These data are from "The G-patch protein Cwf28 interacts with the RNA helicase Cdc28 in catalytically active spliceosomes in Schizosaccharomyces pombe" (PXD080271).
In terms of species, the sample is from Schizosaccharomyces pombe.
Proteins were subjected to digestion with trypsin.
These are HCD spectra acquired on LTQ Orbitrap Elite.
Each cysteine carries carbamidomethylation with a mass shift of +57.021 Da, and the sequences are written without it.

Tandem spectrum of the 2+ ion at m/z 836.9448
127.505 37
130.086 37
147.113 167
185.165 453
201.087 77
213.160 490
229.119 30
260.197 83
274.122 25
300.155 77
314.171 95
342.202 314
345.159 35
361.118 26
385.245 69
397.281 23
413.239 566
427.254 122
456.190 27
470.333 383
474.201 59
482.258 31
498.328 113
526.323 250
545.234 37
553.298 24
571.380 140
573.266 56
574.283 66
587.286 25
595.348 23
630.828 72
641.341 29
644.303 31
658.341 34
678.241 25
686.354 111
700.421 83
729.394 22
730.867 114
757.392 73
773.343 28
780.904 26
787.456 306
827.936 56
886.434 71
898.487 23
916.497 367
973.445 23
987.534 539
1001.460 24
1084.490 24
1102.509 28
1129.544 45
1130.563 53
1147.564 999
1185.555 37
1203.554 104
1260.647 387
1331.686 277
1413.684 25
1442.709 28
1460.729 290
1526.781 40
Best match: LVEALCAESETPLIK
ID confidence: 99%
Alternatives: none close
Mods: only the fixed ones
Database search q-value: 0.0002
From protein: Small ribosomal subunit protein eS12A (rps1201, O14062)
Organism: Schizosaccharomyces pombe
Neutral mass: 1671.875 Da
Peak identities: 130.086 is y1-NH3 | 147.113 is y1 | 185.165 is a2 | 201.087 is internal-EA | 213.160 is b2 | 229.119 is internal-VE | 260.197 is y2 | 274.122 is internal-LC | 300.155 is internal-VEA | 314.171 is internal-EAL | 342.202 is b3 | 345.159 is internal-ALC | 361.118 is internal-CAE | 385.245 is a4 | 413.239 is b4 | 470.333 is y4 | 474.201 is internal-EALC | 498.328 is a5 | 526.323 is b5 | 571.380 is y5 | 574.283 is y10^2 | 630.828 is y11^2 | 686.354 is b6 | 700.421 is y6 | 729.394 is a7 | 730.867 is y13^2 | 757.392 is b7 | 787.456 is y7 | 827.936 is p-H2O^2 | 886.434 is b8 | 898.487 is y8-H2O | 916.497 is y8 | 987.534 is y9 | 1084.490 is b10-H2O | 1102.509 is b10 | 1129.544 is y10-H2O | 1147.564 is y10 | 1203.554 is b11 | 1260.647 is y11 | 1331.686 is y12 | 1413.684 is b13 | 1442.709 is y13-H2O | 1460.729 is y13 | 1526.781 is b14